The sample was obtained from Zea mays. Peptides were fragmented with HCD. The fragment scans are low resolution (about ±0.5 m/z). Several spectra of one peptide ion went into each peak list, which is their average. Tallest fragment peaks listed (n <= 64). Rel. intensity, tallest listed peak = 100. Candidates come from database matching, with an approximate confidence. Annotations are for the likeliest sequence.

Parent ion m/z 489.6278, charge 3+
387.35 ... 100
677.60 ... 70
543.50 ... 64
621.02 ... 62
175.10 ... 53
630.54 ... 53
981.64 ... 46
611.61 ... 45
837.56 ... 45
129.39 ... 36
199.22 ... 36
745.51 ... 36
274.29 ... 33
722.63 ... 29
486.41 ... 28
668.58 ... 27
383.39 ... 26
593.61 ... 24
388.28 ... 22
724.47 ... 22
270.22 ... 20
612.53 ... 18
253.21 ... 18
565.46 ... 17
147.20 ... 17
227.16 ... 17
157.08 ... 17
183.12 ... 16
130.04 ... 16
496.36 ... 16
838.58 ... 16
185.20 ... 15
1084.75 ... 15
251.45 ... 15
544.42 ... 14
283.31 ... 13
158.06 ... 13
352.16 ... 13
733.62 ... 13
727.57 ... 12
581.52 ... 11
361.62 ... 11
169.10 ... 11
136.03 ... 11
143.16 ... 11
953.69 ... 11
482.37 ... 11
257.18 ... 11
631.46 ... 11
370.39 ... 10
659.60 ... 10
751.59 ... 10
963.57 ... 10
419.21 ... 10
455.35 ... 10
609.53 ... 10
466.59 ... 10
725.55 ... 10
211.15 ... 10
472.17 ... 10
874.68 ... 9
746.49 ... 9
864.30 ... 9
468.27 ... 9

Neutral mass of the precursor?
Multiplying (m/z − 1.00728) by 3 gives a neutral mass of 1465.862 Da.

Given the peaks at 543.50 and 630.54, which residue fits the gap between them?
For a gap of 87.04, the match is serine (S), with residue mass 87.03.

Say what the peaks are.
175.10 y1 +R, 274.29 y2 +V, 387.35 y3 +L, 486.41 y4 +V, 543.50 y5 +G, 630.54 y6 +S, 745.51 y7 +D, 874.68 y8 +E, 1084.75 y10 +PL, 621.02 y11(2+) +R, 677.60 y12(2+) +I, 383.39 b3 +IIR, 593.61 b5 +PL, 722.63 b6 +E, 837.56 b7 +D, 981.64 b9 +SG, 963.57 b9-H2O, 482.37 b9-H2O(2+), 199.22 a2, 388.28 y3+i, 544.42 y5+i, 631.46 y6+i, 746.49 y7+i, 838.58 b7+i

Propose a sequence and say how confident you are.
IIRPLEDSGVLVR
Conf.: 0.99
Close rivals: none

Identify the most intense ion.
The peak at m/z 387.35 is y3: the last 3 residues (LVR), charge 1+.